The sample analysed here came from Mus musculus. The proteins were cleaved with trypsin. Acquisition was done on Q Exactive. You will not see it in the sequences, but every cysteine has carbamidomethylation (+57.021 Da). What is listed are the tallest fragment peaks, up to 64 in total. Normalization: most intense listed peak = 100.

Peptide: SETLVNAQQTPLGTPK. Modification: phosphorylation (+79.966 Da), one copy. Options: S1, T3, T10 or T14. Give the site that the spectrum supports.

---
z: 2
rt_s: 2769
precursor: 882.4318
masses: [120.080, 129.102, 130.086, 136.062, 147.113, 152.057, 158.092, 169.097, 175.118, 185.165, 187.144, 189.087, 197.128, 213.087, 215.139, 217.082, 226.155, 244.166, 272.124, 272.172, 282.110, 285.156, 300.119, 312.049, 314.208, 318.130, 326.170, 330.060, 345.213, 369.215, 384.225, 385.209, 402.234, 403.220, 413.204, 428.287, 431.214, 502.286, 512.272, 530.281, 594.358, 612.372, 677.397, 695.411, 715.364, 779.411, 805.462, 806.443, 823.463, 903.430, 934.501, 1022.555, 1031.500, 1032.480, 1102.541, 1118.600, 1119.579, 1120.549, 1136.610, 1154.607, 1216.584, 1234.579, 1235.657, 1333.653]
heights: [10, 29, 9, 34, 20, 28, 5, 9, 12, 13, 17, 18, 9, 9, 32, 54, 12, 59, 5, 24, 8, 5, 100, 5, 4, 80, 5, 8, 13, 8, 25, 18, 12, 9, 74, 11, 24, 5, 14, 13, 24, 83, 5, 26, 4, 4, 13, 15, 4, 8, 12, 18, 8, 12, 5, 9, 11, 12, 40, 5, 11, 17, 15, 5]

Result: site T10, SETLVNAQQT[+79.9663]PLGTPK. T10 fits y(3) at 345.213, y(4) at 402.234 and y(6) at 612.372; the alternative, T14, fails to. The signal assigned to b(3) at 318.130, b(4) at 431.214 and y(11) at 1234.579 is compatible with T10 and not with T3. The modification must be on T10, not on S1, to fit b(2) at 217.082, b(3) at 318.130 and b(4) at 431.214.

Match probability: 99%
Assigned peaks: 129.10 = y(1)-H2O; 130.09 = y(1)-NH3; 147.11 = y(1); 187.14 = TL-CO internal; 189.09 = a(2); 197.13 = TL-H2O internal; 215.14 = TL internal; 217.08 = b(2); 226.16 = y(2)-H2O; 244.17 = y(2); 285.16 = VNA internal; 300.12 = b(3)-H2O; 314.21 = TLV internal; 318.13 = b(3); 345.21 = y(3); 369.22 = PLGT internal; 384.23 = y(4)-H2O; 385.21 = y(4)-NH3; 402.23 = y(4); 403.22 = a(4); 413.20 = b(4)-H2O; 431.21 = b(4); 502.29 = a(5); 512.27 = b(5)-H2O; 530.28 = b(5); 594.36 = y(6)-H2O; 612.37 = y(6); 695.41 = y(7)-H3PO4; 715.36 = b(7); 823.46 = y(8)-H3PO4; 903.43 = y(8)-H2O; 1022.56 = y(10)-H3PO4; 1031.50 = y(9)-H2O; 1032.48 = y(9)-NH3; 1120.55 = y(10); 1136.61 = y(11)-H3PO4; 1216.58 = y(11)-H2O; 1234.58 = y(11); 1333.65 = y(12)